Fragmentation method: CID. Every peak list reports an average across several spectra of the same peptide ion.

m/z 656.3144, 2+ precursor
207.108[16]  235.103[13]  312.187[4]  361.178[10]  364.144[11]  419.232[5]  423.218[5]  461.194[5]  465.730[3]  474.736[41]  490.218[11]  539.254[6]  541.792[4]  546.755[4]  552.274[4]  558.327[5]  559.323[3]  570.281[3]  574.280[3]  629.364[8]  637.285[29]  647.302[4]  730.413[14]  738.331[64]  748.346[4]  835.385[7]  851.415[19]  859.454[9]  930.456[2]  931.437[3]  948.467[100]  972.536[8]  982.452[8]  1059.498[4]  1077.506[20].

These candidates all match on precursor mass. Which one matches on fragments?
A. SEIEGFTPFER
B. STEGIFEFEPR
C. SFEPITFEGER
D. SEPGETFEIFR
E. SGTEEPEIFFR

C.

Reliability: 0.99
Peak assignments:
207.11 → a(2)
235.10 → b(2)
312.19 → int. PIT
361.18 → y(3)
364.14 → b(3)
461.19 → b(4)
465.73 → y(8)-H2O++
474.74 → y(8)++
490.22 → y(4)
539.25 → y(9)++
574.28 → b(5)
637.29 → y(5)
647.30 → p-H2O++
738.33 → y(6)
851.42 → y(7)
930.46 → y(8)-H2O
931.44 → y(8)-NH3
948.47 → y(8)
1059.50 → y(9)-H2O
1077.51 → y(9)